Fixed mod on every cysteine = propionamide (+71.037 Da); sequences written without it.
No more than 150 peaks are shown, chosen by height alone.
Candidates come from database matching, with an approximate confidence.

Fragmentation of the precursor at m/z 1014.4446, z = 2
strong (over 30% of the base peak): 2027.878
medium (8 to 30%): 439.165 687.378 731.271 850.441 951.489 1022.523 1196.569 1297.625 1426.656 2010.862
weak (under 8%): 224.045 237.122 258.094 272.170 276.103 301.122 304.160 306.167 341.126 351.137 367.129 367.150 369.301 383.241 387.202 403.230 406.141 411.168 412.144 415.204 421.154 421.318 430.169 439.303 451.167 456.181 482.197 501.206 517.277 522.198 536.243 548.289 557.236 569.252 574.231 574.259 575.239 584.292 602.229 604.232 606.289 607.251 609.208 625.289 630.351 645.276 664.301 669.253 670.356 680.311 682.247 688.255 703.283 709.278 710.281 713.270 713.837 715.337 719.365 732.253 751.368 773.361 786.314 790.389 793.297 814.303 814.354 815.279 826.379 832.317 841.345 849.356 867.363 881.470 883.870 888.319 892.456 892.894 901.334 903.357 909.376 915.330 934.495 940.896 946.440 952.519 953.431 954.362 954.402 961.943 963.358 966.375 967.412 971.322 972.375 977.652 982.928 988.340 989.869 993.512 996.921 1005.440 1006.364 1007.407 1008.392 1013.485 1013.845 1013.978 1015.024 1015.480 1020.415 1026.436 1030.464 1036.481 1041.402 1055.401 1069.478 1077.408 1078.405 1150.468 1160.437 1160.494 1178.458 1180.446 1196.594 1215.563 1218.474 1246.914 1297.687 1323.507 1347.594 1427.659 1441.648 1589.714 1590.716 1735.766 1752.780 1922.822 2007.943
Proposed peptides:
- CTYYETCATYGLNVER: 0.99
Mods: only the fixed ones | Formula: C87H130N22O30S2 | Theoretical neutral mass: 2026.8765 Da | Share of listed intensity explained: 71% | Backbone bonds with an ion: 13 of 15
Fragment annotation:
- b2-H2O, 258.09
- b2, 276.10
- y2, 304.16
- y3, 403.23
- a3, 411.17
- b3-H2O, 421.15
- b3, 439.17
- y4, 517.28
- a4, 574.23
- a4 isotope, 575.24
- b4, 602.23
- y5, 630.35
- y6-NH3, 670.36
- y6, 687.38
- b5-H2O, 713.27
- y12²⁺, 713.84
- b5, 731.27
- b6-H2O, 814.30
- b6, 832.32
- y7, 850.44
- y8, 951.49
- b7-H2O, 988.34
- parent-H2O²⁺, 1005.44
- b7, 1006.36
- y9, 1022.52
- b8, 1077.41
- b8 isotope, 1078.41
- b9-H2O, 1160.44
- b9, 1178.46
- y10, 1196.57
- y11, 1297.63
- b10-H2O, 1323.51
- y12, 1426.66
- y12 isotope, 1427.66
- y13, 1589.71
- y13 isotope, 1590.72
- y14-NH3, 1735.77
- y14, 1752.78
- parent, 2027.88

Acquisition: Taxon: Homo sapiens. Sample conditions: material: cerebral cortex; clinical group: chronic traumatic encephalopathy; extract: sarkosyl-insoluble fraction. For digestion, trypsin was used. The instrument used was timsTOF Pro.